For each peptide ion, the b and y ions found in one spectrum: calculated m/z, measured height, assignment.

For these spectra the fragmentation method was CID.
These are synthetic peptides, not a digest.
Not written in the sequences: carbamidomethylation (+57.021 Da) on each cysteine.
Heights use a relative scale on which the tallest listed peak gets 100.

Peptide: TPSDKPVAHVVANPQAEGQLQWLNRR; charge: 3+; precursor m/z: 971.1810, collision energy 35
1192.141;100 y21^2
1058.562;16 y18^2
940.498;11 y16^2
1094.080;9 y19^2
990.032;8 y17^2
899.958;6 b18^2
1256.188;6 y22^2
585.828;5 y9^2
529.262;4 b5
796.420;4 b8
1143.614;4 y20^2
1313.702;4 y23^2
401.167;3 b4
798.424;3 y13^2
855.445;3 y14^2
890.964;2 y15^2
1032.547;2 b10
725.383;1 b7
933.479;1 b9

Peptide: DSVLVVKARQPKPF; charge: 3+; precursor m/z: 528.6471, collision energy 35
641.903;100 y11^2
585.361;33 y10^2
691.438;33 y12^2
661.401;28 b12^2
484.798;18 b9^2
263.139;12 y2
486.293;12 y8^2
535.827;9 y9^2
514.287;8 b5
302.135;7 b3
415.219;7 b4
422.245;6 y7^2
203.066;3 b2
488.287;2 y4
613.356;2 b6
741.451;2 b7
843.484;2 y7
371.229;1 b7^2
391.234;1 y3
548.827;1 b10^2
597.354;1 b11^2
616.345;1 y5
709.928;1 b13^2
734.954;1 y13^2

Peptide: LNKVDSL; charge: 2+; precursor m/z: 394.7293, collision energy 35
561.324;100 y5
675.367;74 y6
228.134;38 b2
657.357;37 b6
219.134;27 y2
570.325;27 b5
132.102;19 y1
329.182;17 b6^2
356.229;13 b3
455.298;13 b4
334.161;9 y3
338.187;9 y6^2
433.229;8 y4
281.166;1 y5^2

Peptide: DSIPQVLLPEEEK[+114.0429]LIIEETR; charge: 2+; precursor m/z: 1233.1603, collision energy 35
1075.589;100 y17^2
1599.822;84 y12
1712.906;16 y13
647.336;13 y5
534.252;10 y4
1825.991;9 y14
760.420;7 y6
866.498;6 b8
753.414;5 b7
873.504;5 y7
963.551;5 b9
640.330;3 b6
800.415;3 y12^2
856.957;3 y13^2
1115.642;3 y8
405.209;2 y3
1244.684;2 y9
1373.727;2 y10
1502.770;2 y11
1818.985;1 b15
1925.059;1 y15

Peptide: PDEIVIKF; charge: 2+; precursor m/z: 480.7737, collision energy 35
667.366;100 b6
554.282;80 b5
407.265;57 y3
294.181;51 y2
455.214;47 b4
342.130;46 b3
748.460;37 y6
506.334;35 y4
213.087;29 b2
795.461;28 b7
166.086;24 y1
863.487;24 y7
619.418;22 y5
398.234;15 b7^2

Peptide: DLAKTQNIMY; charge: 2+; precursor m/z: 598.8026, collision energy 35
884.484;100 b8
508.266;82 b9^2
313.122;40 y2
1015.524;35 b9
442.745;30 b8^2
657.357;16 b6
428.250;15 b4
968.487;15 y8
771.400;13 b7
540.249;12 y4
182.081;10 y1
769.355;9 y6
897.450;9 y7
229.118;7 b2
541.289;7 y9^2
300.155;5 b3
426.206;5 y3
484.747;5 y8^2
529.298;5 b5
329.182;4 b6^2
668.307;4 y5
386.203;2 b7^2

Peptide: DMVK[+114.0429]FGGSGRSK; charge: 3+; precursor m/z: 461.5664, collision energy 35
568.812;100 y10^2
519.278;46 y9^2
247.075;10 b2
398.209;9 y8^2
634.332;8 y11^2
324.675;4 y7^2
346.143;3 b3
447.267;2 y4
591.321;2 y6
648.342;2 y7
296.164;1 y6^2
588.281;1 b4
795.411;1 y8

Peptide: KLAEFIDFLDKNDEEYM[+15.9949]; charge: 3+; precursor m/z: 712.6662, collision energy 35
985.973;100 b16^2
904.441;78 b15^2
329.117;24 y2
839.920;18 b14^2
775.398;14 b13^2
964.514;8 b8
1059.394;8 y8
817.445;7 b7
587.202;5 y4
660.277;4 y10^2
702.229;4 y5
816.272;4 y6
1077.598;4 b9
1192.625;4 b10
458.159;3 y3
539.303;3 b9^2
944.367;3 y7
442.266;1 b4
530.200;1 y8^2
589.334;1 b5
717.885;1 b12^2
1004.448;1 y16^2

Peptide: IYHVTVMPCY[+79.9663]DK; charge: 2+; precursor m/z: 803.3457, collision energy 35
1093.409;100 y8
893.293;94 y6
762.253;91 y5
665.200;83 y4
713.398;47 b6
844.439;39 b7
1192.478;38 y9
414.214;37 b3
672.779;27 b10^2
992.362;26 y7
513.282;25 b4
746.804;18 y11^2
614.330;15 b5
596.743;11 y9^2
730.293;6 b11^2
1101.522;6 b9
505.169;5 y3
447.150;4 y6^2
941.491;4 b8
1329.537;4 y10
1344.552;4 b10
1459.579;4 b11
357.203;3 b6^2
262.140;2 y2
471.249;2 b8^2
496.685;2 y7^2
551.265;2 b9^2

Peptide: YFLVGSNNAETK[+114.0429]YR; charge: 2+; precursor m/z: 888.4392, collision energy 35
1253.587;100 y10
681.368;33 y4
733.373;33 y12^2
424.223;32 b3
311.139;28 b2
676.831;27 y11^2
1196.558;24 b11
810.410;22 y5
1352.655;20 y11
1109.533;19 y8
580.320;15 y3
995.490;15 y7
338.182;12 y2
881.448;12 y6
627.297;11 y10^2
523.292;10 b4
667.345;6 b6
1095.510;5 b10
1438.696;5 b12
966.468;4 b9
1601.759;4 b13
781.388;3 b7
806.908;3 y13^2
1465.739;3 y12
598.786;2 y9^2
555.270;1 y8^2

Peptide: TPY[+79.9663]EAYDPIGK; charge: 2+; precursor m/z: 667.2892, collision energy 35
920.307;100 b7
414.271;86 y4
616.765;50 y10^2
763.398;14 y7
692.361;12 y6
529.298;11 y5
642.217;10 b5
892.441;10 y8
1130.444;10 b9
1135.471;10 y9
571.180;9 b4
204.134;8 y2
805.280;6 b6
317.218;2 y3
442.137;2 b3
1187.466;2 b10
199.108;1 b2

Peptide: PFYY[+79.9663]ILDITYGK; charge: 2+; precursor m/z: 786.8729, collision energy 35
1328.617;100 y10
696.356;91 y6
992.417;72 b7
764.305;68 b5
581.329;59 y5
468.245;57 y4
809.440;57 y7
877.390;55 b6
1165.554;54 y9
651.221;46 b4
922.524;41 y8
664.812;37 y10^2
738.347;35 y11^2
1105.501;27 b8
367.198;25 y3
245.128;13 b2
408.192;13 b3
1475.686;11 y11
1206.548;10 b9
1369.612;4 b10
1426.633;3 b11
583.281;1 y9^2